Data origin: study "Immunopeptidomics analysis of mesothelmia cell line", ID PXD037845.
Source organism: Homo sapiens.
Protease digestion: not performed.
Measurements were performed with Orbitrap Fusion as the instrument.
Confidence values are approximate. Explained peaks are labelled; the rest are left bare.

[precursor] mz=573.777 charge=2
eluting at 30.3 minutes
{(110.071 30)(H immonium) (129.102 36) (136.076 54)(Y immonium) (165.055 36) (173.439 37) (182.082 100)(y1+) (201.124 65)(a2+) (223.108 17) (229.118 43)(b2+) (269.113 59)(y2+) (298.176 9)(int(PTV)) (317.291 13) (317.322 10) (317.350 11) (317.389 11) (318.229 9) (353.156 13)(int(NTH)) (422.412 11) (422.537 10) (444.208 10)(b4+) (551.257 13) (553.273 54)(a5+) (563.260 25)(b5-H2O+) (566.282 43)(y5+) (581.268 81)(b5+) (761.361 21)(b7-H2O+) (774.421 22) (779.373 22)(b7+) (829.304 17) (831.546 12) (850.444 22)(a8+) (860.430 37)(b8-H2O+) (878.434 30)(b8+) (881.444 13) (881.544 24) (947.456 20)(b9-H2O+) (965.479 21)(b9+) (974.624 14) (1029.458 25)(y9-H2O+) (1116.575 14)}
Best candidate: VENTHPTVSY [confident, 99%]
Calculated mass: 1145.5353 Da
Explained intensity: 70%
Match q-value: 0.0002
Protein match: Transmembrane protein 255A (TMEM255A, Q5JRV8)
Location: 260-269
Protein's organism: Homo sapiens
Order not shown by the fragments: V1-E2, N3-T4, P6-T7